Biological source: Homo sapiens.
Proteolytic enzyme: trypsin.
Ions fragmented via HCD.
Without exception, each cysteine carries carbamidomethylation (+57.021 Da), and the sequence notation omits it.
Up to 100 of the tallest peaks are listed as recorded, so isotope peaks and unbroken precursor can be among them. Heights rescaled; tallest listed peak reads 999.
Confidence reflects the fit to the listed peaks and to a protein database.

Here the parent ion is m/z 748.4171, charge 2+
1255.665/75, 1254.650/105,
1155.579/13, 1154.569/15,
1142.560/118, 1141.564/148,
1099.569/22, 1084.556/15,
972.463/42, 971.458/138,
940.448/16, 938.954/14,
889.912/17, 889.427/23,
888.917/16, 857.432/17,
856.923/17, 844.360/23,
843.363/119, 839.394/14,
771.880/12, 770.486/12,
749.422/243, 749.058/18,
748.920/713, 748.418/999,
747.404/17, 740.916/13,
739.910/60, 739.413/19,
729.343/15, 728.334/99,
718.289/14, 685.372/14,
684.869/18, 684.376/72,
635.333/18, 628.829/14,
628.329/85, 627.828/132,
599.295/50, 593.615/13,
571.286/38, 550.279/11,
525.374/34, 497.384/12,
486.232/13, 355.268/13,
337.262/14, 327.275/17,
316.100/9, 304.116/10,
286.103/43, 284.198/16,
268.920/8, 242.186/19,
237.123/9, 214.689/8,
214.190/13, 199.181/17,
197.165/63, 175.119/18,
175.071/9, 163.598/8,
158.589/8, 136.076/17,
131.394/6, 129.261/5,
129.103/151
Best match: KIIGLKDEFYNR
P(correct): 0.99
Modifications: none
Molecular formula: C69H110N18O19
Protein: Serine/threonine-protein phosphatase 4 regulatory subunit 3A (PPP4R3A, Q6IN85)
Protein positions: 561-572
Observed mass: 1494.820 Da
Residues the ladder does not order: G4-L5, F9-N11
Ions assigned: imm(Y) 136.076, y1 175.119, a2 214.190, b2 242.186, IIG internal 284.198, a3 327.275, b3-H2O 337.262, b3 355.268, y7++ 486.232, a5 497.384, b5 525.374, y9++ 571.286, y4 599.295, y10++ 627.828, y10++ 13C 628.329, y10++ 13C2 628.829, y11++ 684.376, y5 728.334, y5 13C 729.343, precursor-H2O++ 739.413, precursor-NH3++ 739.910, precursor++ 748.418, precursor++ 13C 748.920, precursor++ 13C2 749.422, y6 843.363, y6 13C 844.360, y7 971.458, y7 13C 972.463, y9 1141.564, y9 13C 1142.560, y10 1254.650